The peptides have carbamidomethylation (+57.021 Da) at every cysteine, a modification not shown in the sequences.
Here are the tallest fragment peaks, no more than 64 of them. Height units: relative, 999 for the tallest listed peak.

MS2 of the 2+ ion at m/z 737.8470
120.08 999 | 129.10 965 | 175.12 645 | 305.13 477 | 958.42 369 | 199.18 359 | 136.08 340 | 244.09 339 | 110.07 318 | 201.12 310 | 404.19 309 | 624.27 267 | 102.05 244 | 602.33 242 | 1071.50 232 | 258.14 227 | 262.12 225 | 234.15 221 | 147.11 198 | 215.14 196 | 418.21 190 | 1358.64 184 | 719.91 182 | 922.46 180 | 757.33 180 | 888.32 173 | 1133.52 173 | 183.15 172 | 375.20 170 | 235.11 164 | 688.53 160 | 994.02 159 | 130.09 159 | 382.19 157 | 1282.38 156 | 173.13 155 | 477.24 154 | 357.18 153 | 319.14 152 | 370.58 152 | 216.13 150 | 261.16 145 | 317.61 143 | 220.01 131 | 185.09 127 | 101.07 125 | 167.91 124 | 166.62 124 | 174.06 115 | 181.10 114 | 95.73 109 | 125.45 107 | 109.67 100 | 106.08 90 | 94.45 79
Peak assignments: nothing assigned
Assignment: none found
Observed mass: 1473.679 Da

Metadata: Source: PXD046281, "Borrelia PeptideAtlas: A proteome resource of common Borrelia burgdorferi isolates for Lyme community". Material from Borreliella burgdorferi was analysed. The sample: run type: fraction series; strain: B31-5A4; extract: total proteome, high pH reversed-phase fractionation; fraction: fraction 11.